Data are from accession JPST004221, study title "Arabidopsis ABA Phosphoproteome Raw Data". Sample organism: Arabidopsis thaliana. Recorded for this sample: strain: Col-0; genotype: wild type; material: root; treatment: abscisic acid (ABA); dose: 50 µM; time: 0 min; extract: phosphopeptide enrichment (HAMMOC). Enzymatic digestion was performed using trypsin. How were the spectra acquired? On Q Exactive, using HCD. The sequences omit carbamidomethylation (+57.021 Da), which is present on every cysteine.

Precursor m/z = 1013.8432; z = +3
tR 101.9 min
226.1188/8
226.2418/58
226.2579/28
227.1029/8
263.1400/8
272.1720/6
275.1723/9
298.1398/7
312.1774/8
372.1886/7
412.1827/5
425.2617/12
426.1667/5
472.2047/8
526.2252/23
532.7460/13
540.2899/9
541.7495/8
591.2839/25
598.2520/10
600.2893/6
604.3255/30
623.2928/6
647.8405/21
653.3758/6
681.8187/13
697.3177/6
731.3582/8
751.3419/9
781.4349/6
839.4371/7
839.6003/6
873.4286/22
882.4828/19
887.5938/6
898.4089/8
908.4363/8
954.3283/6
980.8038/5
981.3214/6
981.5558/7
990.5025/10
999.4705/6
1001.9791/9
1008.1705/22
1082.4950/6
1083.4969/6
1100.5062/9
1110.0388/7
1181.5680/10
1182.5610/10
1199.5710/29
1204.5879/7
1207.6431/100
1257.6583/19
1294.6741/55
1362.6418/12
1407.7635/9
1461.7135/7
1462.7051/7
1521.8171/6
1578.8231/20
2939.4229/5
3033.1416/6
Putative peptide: APENNPQFTTVYVGNLSPEVTQLDLHR
Assignment confidence: 85%
Close rivals: PAENNPQFTTVYVGNLSPEVTQLDLHR, probability 15%
PTMs: none
Matched intensity: 63%
Bonds covered: 21 of 26
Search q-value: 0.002
Peptide ends: one end was not made by the enzyme
Order not shown by the fragments: A1-E3, P6-Q7, P18-E19, H26-R27
Ions assigned (top candidate): 312.1774 (y(2)), 425.2617 (y(3)), 540.2899 (y(4)), 653.3758 (y(5)), 781.4349 (y(6)), 882.4828 (y(7)), 981.5558 (y(8)), 1207.6431 (y(10)), 604.3255 (y(10)²⁺), 1294.6741 (y(11)), 647.8405 (y(11)²⁺), 1407.7635 (y(12)), 1521.8171 (y(13)), 1578.8231 (y(14)), 839.4371 (y(15)²⁺), 1257.6583 (y(22)²⁺), 298.1398 (b(3)), 412.1827 (b(4)), 526.2252 (b(5)), 751.3419 (b(7)), 898.4089 (b(8)), 999.4705 (b(9)), 1100.5062 (b(10)), 1199.5710 (b(11)), 1362.6418 (b(12)), 1461.7135 (b(13)), 1082.4950 (b(10)-H2O), 1181.5680 (b(11)-H2O), 1182.5610 (b(11)-NH3), 1008.1705 (p-NH3³⁺), 226.1188 (int. PQ), 227.1029 (int. PE), 263.1400 (int. VY), 372.1886 (int. GNLS), 1083.4969 (b(10)-H2O isotope), 1462.7051 (b(13) isotope)